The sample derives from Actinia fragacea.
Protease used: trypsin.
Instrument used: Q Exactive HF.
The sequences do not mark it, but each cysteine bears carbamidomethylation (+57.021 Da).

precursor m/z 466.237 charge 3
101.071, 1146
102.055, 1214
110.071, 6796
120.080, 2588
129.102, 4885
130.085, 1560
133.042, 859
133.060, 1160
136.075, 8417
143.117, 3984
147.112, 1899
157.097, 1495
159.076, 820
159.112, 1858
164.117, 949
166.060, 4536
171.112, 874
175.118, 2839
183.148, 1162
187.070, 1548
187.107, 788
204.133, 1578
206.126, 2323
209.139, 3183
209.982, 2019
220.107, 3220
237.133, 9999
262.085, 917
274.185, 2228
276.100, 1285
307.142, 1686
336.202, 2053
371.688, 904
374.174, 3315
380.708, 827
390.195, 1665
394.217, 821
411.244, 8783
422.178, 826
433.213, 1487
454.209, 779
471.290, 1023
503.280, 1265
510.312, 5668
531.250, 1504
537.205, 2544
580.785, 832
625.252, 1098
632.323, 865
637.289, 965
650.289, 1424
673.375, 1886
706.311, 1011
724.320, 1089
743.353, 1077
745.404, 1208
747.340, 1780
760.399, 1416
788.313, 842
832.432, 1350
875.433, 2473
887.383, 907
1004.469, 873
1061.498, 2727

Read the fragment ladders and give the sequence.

The 3+ precursor ion, m/z 466.237, has neutral mass 1395.689 Da.

The y-ion series, read from the C-terminus, with a start of 19.018 (water plus a proton):
y1 175.118: +156.100 = R
y2 274.185: +99.067 = V
y3 411.244: +137.059 = H
y4 510.312: +99.068 = V
y5 673.375: +163.063 = Y
y6 760.399: +87.024 = S
y7 875.433: +115.034 = D
y8 1004.469: +129.036 = E
y9 1061.498: +57.029 = G
From the last y ion to the whole peptide (MH+): 335.20 = a stretch that the mass alone does not identify

b series, read from the N-terminus, beginning at a proton (1.007):
b2 237.133: +236.126 = a mass that would fit H + V
b3 336.202: +99.069 = V
b ion 637.289: +301.087 = a mass that would fit D + W
b ion 724.320: +87.031 = S
b ion 887.383: +163.063 = Y

So far the sequence reads [236.126 Da]VGEDSYVHVR, with masses in place of the unread parts.

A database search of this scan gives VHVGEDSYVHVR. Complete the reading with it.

236.126 Da is VH, whose residues add up to 236.127.
Calculated mass 1395.690 Da; observed 1395.689 Da.

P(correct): 99%
Matched peaks: 102.055 E immonium | 110.071 H immonium | 129.102 internal-VG-CO | 136.075 Y immonium | 157.097 internal-VG | 159.076 internal-GE-CO | 175.118 y1 | 187.070 internal-GE | 206.126 y3++ | 209.139 a2 | 237.133 b2 | 274.185 y2 | 336.202 b3 | 380.708 y6++ | 394.217 y3-NH3 | 411.244 y3 | 433.213 y11+++ | 510.312 y4 | 531.250 y9++ | 580.785 y10++ | 637.289 b6 | 673.375 y5 | 706.311 b7-H2O | 724.320 b7 | 760.399 y6 | 875.433 y7 | 887.383 b8 | 1004.469 y8 | 1061.498 y9